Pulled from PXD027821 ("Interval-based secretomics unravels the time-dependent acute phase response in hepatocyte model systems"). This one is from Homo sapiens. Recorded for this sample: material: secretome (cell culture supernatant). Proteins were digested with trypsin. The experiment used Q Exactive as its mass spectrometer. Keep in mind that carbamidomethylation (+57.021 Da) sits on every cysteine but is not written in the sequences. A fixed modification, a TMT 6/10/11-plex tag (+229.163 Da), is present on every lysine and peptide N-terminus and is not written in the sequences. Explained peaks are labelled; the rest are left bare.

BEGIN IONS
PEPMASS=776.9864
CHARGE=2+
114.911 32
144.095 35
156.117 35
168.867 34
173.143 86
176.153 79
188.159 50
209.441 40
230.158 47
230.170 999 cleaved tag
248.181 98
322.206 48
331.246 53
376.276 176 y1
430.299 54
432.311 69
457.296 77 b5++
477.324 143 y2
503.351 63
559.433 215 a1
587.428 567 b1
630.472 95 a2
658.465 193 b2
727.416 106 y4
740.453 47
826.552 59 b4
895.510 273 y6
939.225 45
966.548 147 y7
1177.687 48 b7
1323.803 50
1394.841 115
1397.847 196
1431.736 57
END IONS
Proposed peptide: KAPASYTK (high)
Mods: only the fixed ones | Chemical formula: C63[13C]12H124N13[15N]3O18 | Explained intensity: 70% | Backbone bonds with an ion: 6 of 7 | Taxon: Homo sapiens | Measured neutral mass: 1551.958 Da